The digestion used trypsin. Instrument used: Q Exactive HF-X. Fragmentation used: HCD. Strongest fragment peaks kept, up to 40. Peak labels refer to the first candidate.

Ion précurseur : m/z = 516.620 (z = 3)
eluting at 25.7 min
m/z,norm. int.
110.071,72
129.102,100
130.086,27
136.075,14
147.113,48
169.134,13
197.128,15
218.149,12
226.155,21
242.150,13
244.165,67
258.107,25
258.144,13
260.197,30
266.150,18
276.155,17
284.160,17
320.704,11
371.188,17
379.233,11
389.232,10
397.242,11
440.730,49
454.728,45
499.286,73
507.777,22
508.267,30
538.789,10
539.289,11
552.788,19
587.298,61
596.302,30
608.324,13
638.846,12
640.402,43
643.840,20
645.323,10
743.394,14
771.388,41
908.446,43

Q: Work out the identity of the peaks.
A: 147.113 = y1, 244.165 = y2, 640.402 = y6, 320.704 = y6^2, 389.232 = y7^2, 608.324 = b5, 771.388 = b6, 908.446 = b7, 454.728 = b7^2, 552.788 = b9^2, 596.302 = b10^2, 129.102 = y1-18, 130.086 = y1-17, 226.155 = y2-18, 587.298 = b10-18^2, 643.840 = b11-18^2, 743.394 = a6, 169.134 = int(PV-28), 197.128 = int(PV), 266.150 = int(PVS-18), 284.160 = int(PVS), 397.242 = int(PVSL), 110.071 = H immonium, 136.075 = Y immonium

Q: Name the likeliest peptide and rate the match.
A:
1. RLNHSYHPVSLPK	99%

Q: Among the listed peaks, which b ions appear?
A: b5, b6, b7, b9 and b10.